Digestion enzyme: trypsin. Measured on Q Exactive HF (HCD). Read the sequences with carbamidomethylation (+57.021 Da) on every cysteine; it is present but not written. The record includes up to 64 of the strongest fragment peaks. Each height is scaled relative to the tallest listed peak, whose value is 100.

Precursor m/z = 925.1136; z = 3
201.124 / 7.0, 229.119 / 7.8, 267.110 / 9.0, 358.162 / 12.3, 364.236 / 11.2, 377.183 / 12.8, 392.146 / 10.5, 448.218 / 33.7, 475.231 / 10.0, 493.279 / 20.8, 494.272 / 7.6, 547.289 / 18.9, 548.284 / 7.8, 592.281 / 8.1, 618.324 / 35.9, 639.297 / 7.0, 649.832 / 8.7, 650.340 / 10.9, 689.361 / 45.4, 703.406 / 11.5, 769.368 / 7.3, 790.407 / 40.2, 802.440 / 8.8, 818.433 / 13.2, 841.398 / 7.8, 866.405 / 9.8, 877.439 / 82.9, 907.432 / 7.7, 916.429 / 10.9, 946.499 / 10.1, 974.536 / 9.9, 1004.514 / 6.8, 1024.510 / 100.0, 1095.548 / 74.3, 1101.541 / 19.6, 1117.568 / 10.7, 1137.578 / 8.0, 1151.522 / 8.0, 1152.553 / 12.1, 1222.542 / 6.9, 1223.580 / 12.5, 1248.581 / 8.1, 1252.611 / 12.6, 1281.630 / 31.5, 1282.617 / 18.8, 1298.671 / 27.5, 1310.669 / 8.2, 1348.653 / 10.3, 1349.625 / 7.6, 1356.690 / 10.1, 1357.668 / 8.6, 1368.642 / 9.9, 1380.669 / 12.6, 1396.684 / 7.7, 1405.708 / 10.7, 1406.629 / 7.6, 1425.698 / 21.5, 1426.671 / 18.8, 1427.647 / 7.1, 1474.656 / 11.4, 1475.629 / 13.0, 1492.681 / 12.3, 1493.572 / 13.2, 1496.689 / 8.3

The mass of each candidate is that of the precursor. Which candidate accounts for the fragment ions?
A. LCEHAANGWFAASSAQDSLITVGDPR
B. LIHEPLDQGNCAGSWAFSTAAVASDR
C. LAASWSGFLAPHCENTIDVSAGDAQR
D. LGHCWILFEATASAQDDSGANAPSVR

Which one? B, LIHEPLDQGNCAGSWAFSTAAVASDR. Number of matched b and y ions: 0 for A, 23 for B, 1 for C and 0 for D.

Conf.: firm, 99%
Fragment annotation: y3 (377.183); y4 (448.218); y5 (547.289); y6 (618.324); y7 (689.361); y8 (790.407); y9 (877.439); y10 (1024.510); y11 (1095.548); y11^2+ (548.284); y12 (1281.630); y13 (1368.642); y14 (1425.698); y15 (1496.689); b3 (364.236); b4 (493.279); b6 (703.406); b7 (818.433); b8 (946.499); b10 (1117.568); b11^2+ (639.297); b12 (1348.653); b14 (1492.681); b14-H2O (1474.656); b14-NH3 (1475.629); b16-H2O^2+ (866.405); internal LD-CO (201.124); internal LD (229.119); internal HE (267.110)